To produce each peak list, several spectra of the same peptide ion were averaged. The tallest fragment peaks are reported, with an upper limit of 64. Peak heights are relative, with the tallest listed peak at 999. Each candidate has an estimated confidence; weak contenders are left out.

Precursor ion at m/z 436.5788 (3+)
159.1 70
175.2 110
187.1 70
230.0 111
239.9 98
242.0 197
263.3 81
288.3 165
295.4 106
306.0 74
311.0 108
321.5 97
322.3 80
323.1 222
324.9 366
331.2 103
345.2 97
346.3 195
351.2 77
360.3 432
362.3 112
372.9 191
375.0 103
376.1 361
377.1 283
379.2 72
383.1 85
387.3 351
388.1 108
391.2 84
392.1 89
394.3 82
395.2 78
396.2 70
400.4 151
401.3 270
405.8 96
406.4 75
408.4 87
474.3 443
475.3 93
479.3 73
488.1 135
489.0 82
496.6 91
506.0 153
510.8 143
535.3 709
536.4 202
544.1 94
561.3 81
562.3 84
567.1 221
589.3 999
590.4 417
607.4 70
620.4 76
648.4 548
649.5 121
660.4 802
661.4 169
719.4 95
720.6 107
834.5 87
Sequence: NHALVLADWLR
ID confidence: near certain
Modified residues: none; Bond coverage: 7 of 10; Protein match: Uncharacterized protein YeaO (yeaO, P76243); Position in protein: 103-113; Taxon: Escherichia coli; Order taken from the database: N1-A3, L4-V5
Annotated peaks: 175.2 (y1), 288.3 (y2), 474.3 (y3), 589.3 (y4), 660.4 (y5), 387.3 (y6^2+), 323.1 (b3), 535.3 (b5), 648.4 (b6), 324.9 (b6^2+), 719.4 (b7), 360.3 (b7^2+), 834.5 (b8), 510.8 (b9^2+), 351.2 (b7-18^2+), 159.1 (imm(W)), 475.3 (y3 M+1), 536.4 (b5 M+1), 590.4 (y4 M+1), 649.5 (b6 M+1), 661.4 (y5 M+1)

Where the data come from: Source species: Escherichia coli. Fragmentation was carried out by CID. MS2 resolution: low (0.5 m/z tolerance).